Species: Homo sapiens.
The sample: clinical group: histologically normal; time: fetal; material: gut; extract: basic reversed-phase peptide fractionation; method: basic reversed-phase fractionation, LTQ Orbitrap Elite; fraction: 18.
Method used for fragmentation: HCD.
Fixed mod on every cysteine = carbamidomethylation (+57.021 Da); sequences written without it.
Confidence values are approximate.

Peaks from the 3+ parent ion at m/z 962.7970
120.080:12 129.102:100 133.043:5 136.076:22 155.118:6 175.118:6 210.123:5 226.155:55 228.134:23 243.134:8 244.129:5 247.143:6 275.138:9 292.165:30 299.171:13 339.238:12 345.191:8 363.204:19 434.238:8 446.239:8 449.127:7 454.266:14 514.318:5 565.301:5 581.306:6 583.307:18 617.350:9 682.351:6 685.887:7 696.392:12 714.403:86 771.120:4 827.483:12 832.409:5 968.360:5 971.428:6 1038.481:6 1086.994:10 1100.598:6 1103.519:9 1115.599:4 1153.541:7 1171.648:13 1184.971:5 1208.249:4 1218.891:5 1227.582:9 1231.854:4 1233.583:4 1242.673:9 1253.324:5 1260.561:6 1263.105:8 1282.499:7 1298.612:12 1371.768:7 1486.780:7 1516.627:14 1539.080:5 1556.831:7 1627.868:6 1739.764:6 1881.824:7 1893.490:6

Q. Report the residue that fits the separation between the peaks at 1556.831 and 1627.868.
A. Between the peaks lies a gap of 71.037, matching alanine (A), for which the residue mass is 71.037.

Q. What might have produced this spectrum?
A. {"YKAAFTECCQAADKAACLLPKLDEL": "99%"}

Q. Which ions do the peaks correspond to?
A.
120.080 → imm. F
133.043 → imm. C(cam)
136.076 → imm. Y
226.155 → int PK
243.134 → y2-H2O
244.129 → int DK
275.138 → b2-NH3
292.165 → b2
339.238 → int LPK
345.191 → b3-H2O
363.204 → b3
434.238 → b4
449.127 → int CCQ
454.266 → int PKLD
581.306 → b5
583.307 → int PKLDE
617.350 → y5
682.351 → b6
685.887 → y12^2+
696.392 → y6-H2O
714.403 → y6
827.483 → y7
971.428 → b8
1086.994 → b19^2+
1100.598 → y9
1153.541 → y20^2+
1242.673 → y11
1516.627 → b13
1556.831 → y14
1627.868 → y15

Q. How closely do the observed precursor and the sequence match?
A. The calculated value is m/z 962.7993, and the resulting error is -2.4 ppm.

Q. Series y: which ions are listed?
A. y5, y6, y7, y9, y11, y12, y14, y15 and y20.